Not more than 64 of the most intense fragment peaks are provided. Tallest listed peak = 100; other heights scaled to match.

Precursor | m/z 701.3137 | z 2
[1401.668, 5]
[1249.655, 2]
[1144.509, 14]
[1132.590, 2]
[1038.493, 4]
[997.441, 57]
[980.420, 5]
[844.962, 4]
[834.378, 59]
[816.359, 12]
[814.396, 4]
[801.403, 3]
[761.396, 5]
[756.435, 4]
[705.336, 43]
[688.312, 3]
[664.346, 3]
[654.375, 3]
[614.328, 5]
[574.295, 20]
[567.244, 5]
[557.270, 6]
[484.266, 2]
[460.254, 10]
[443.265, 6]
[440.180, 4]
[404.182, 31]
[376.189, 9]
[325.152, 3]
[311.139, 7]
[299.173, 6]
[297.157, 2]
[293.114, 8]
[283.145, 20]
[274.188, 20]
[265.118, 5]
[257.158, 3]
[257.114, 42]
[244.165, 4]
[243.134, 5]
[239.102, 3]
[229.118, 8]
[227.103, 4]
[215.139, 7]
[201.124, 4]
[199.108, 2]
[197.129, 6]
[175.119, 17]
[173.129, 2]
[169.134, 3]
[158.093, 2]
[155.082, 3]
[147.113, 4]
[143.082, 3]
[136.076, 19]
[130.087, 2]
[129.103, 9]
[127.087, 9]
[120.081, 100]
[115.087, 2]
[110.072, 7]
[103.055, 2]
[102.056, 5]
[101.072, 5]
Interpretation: TFDSHC[Carbamidomethyl]GIAHTR
Conf.: 50%
Alternatives: something unlisted (confidence 50%)
Neutral mass: 1400.613 Da
Peaks accounted for: 110.07 H immonium | 120.08 F immonium | 158.09 y1-NH3 | 175.12 y1 | 484.27 y4 | 654.38 y6 | 814.40 y7 | 1038.49 y9

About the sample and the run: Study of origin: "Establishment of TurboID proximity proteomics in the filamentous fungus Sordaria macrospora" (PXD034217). Source species: Sordaria macrospora. Recorded for this sample: material: mycelium; medium: Sordaria Westergaard's medium with 50 nM biotin and 40 mg/L arginine; time: 4 days growth; treatment: biotin boost 10 µM, 30 min; extract: biotin affinity purification (Strep-Tactin). Peptides were produced with trypsin as the protease. The instrument in this experiment was Q Exactive HF. Peaks come from MaxQuant's processed lists, in which most multiply charged fragments are given as 1+.